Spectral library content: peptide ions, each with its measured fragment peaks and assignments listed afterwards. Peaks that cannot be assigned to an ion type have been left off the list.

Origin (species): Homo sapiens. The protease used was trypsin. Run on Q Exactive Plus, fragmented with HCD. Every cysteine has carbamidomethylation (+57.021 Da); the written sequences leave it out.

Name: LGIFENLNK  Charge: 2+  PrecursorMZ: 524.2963
(120.0808, 98) F immonium
(129.1022, 100) y_1-H2O
(130.0863, 55) y_1-NH3
(143.1177, 35) a_2
(147.1127, 62) y_1
(171.1126, 35) b_2
(244.1294, 8) y_2-NH3
(261.1570, 44) y_2
(284.1961, 8) b_3
(374.2341, 16) y_3
(391.1575, 23) int(FEN)
(488.2822, 16) y_4
(504.2474, 9) int(IFEN)
(617.3191, 19) y_5
(764.3914, 62) y_6
(877.4745, 8) y_7
(934.4955, 30) y_8
Match confidence: confident

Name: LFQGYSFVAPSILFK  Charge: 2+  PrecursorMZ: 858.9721
(101.0713, 38) Q immonium
(120.0809, 100) F immonium
(129.1021, 20) y_1-H2O
(130.0862, 13) y_1-NH3
(136.0757, 27) Y immonium
(141.1018, 5) int(AP-CO)
(147.1128, 18) y_1
(169.0967, 7) int(AP)
(171.1125, 5) int(VA)
(173.1282, 8) int(SI-CO)
(185.0913, 7) int(PS)
(186.0873, 16) int(QG)
(201.1237, 12) int(SI)
(233.1647, 77) a_2
(261.1593, 40) b_2
(268.1649, 5) int(VAP)
(276.1339, 18) int(FQ)
(280.1652, 9) int(PSI-H2O)
(294.1815, 24) y_2
(298.1766, 14) int(PSI)
(333.1572, 9) int(FQG)
(334.1773, 8) int(SFV)
(349.1495, 14) int(QGY)
(389.2178, 4) b_3
(407.2657, 19) y_3
(411.2607, 13) int(PSIL)
(446.2414, 8) b_4
(520.3486, 6) y_4
(704.4337, 70) y_6
(719.8895, 5) y_13-H2O 2+
(775.4713, 46) y_7
(874.5401, 22) y_8
(1021.6155, 15) y_9
(1108.6410, 29) y_10
(1328.7328, 17) y_12
Match confidence: confident

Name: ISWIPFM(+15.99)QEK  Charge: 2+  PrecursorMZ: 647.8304
(101.0711, 12) Q immonium
(102.0552, 7) E immonium
(104.0532, 5) M immonium
(120.0809, 62) F immonium
(129.1022, 28) y_1-H2O
(130.0865, 12) y_1-NH3
(147.1126, 20) y_1
(159.0915, 100) W immonium
(173.1285, 20) a_2
(183.1128, 9) b_2-H2O
(201.1234, 21) b_2
(258.1446, 5) y_2-H2O
(369.1910, 39) b_3-H2O
(386.2057, 4) y_3-H2O
(387.2017, 12) b_3
(392.1627, 6) int(PFM(+15.99))
(398.1893, 6) y_6 2+
(404.2142, 5) y_3
(487.2502, 7) y_4-CH4SO
(551.2489, 6) y_4
(731.3706, 57) y_6-CH4SO
(778.3473, 5) y_6-NH3
(795.3686, 56) y_6
(908.4559, 4) y_7
Match confidence: confident

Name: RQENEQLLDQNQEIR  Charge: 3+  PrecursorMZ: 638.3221
(101.0712, 16) Q immonium
(102.0551, 15) E immonium
(112.0870, 4) R-NH3 immonium
(158.0919, 4) y_1-NH3
(175.1188, 39) y_1
(199.1802, 6) int(LL-CO)
(201.1229, 7) int(LD-CO)
(226.0826, 9) int(EN-H2O)
(227.1748, 3) int(LL)
(229.1177, 9) int(LD)
(240.0975, 8) int(QE-H2O)
(243.1082, 5) int(QN)
(244.0926, 12) int(EN)
(258.1082, 4) int(QE)
(264.6289, 3) b_4 2+
(285.1665, 13) b_2
(288.2025, 28) y_2
(320.6383, 5) b_5-NH3 2+
(329.1507, 28) b_5 2+
(357.1754, 3) int(LDQ)
(372.1510, 4) int(QEN)
(384.1745, 3) b_6-H2O 2+
(384.6679, 8) b_6-NH3 2+
(385.2007, 4) y_6-H2O 2+
(393.1787, 7) b_6 2+
(399.2344, 3) y_3-H2O
(414.2091, 16) b_3
(417.2441, 11) y_3
(449.7220, 8) b_7 2+
(511.2255, 3) b_4-NH3
(528.2506, 30) b_4
(545.3040, 16) y_4
(629.2995, 9) a_5
(642.3183, 7) y_5-NH3
(657.2940, 44) b_5
(659.3483, 30) y_5
(757.3591, 11) a_6
(767.3380, 4) b_6-H2O
(768.3284, 7) b_6-NH3
(770.3802, 24) y_6-NH3
(785.3526, 100) b_6
(787.4054, 47) y_6
(870.4431, 36) a_7
(881.4128, 8) b_7-NH3
(884.4240, 6) y_7-H2O
(885.4067, 15) y_7-NH3
(898.4365, 58) b_7
(902.4309, 92) y_7
(983.5300, 8) a_8
(998.4971, 6) y_8-NH3
(1011.5179, 9) b_8
(1015.5150, 46) y_8
(1126.5560, 8) b_9
(1128.5978, 14) y_9
Match confidence: confident

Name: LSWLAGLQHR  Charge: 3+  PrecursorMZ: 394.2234
(101.0712, 5) Q immonium
(110.0713, 16) H immonium
(112.0874, 3) R-NH3 immonium
(129.0653, 3) int(AG)
(143.1178, 9) int(GL-CO)
(157.1334, 8) int(LA-CO)
(159.0915, 66) W immonium
(171.1123, 4) int(GL)
(173.1284, 49) a_2
(175.1187, 46) y_1
(183.1129, 4) b_2-H2O
(185.1282, 7) int(LA)
(201.1235, 22) b_2
(242.1497, 6) int(LQ)
(246.1233, 37) int(SW-CO)
(256.1068, 5) int(SW-H2O)
(272.1753, 32) int(WL-CO)
(274.1180, 52) int(SW)
(277.1653, 5) y_4 2+
(295.1498, 6) y_2-NH3
(300.1691, 6) int(WL)
(305.6740, 11) y_5 2+
(312.1770, 15) y_2
(332.6812, 3) y_6-NH3 2+
(341.1928, 13) y_6 2+
(369.1919, 4) b_3-H2O
(387.2024, 10) b_3
(397.7342, 9) y_7 2+
(423.2112, 4) y_3-NH3
(440.2365, 19) y_3
(482.2628, 9) y_8-NH3 2+
(553.3183, 8) y_4
(593.3149, 5) y_5-NH3
(610.3414, 59) y_5
(664.3578, 6) y_6-NH3
(681.3782, 100) y_6
(794.4639, 50) y_7
Match confidence: confident